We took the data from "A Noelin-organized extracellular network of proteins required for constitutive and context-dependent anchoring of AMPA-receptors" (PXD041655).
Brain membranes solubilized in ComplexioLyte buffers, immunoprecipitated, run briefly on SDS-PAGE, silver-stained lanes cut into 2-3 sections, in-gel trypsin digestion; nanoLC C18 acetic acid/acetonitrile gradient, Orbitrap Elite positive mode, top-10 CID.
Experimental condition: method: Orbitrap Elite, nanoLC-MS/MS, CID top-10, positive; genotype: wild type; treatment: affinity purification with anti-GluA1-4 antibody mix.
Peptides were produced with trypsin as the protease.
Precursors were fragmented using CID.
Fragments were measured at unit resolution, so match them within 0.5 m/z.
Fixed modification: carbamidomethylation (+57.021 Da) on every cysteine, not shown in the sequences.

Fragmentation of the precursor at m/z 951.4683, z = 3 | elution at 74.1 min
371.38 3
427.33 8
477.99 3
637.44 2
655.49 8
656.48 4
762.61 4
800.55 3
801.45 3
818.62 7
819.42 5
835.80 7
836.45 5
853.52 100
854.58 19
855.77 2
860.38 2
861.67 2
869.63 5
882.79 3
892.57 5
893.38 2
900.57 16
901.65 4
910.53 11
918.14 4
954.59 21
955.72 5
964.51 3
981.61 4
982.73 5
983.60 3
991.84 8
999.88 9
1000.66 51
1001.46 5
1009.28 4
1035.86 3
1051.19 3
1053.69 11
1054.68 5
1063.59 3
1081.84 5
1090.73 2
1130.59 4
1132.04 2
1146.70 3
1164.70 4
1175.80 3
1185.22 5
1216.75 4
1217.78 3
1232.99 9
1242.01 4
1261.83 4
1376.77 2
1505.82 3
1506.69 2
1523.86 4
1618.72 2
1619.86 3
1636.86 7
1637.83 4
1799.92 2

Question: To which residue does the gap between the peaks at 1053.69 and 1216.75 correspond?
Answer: It works out to 163.06, which fits tyrosine (Y) (residue mass 163.06).

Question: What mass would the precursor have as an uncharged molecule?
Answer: The neutral mass is 2851.383 Da, from (m/z − 1.00728) × 3.

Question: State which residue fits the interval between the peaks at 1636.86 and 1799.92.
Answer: Subtraction gives 163.06, which matches the residue mass of tyrosine (Y) (163.06).

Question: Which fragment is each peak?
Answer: 853.52 -> y8, 1000.66 -> b17++, 954.59 -> y9, 854.58 -> y8 iso1, 900.57 -> b15++, 1053.69 -> y10, 1232.99 -> y21-H2O++ or y21-NH3++, 655.49 -> y6, 1636.86 -> b14, 836.45 -> b8, 1054.68 -> y10 iso1, 955.72 -> y9 iso1, 762.61 -> b13++, 1009.28 -> y17++, 981.61 -> b9-H2O, 1216.75 -> y11, 656.48 -> y6 iso1, 1637.83 -> b14 iso1, 1523.86 -> b13, 1130.59 -> b10, 477.99 -> y9++, 1217.78 -> y11 iso1, 371.38 -> b4, 1799.92 -> b15, 1376.77 -> b12, 637.44 -> y6-H2O

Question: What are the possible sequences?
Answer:
1) GSLINSTYYMMDFLYVTPTPLQAAR: almost certain, 99%

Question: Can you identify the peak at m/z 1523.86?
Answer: At m/z 1523.86: b13, corresponding to the first 13 residues (GSLINSTYYMMDF), charge 1+.

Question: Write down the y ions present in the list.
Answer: y6, y8, y9, y10, y11 and y17.

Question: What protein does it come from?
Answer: Palmitoyl thioesterase CPT1C (Cpt1c, Q8BGD5, Mus musculus), residues 246 to 270.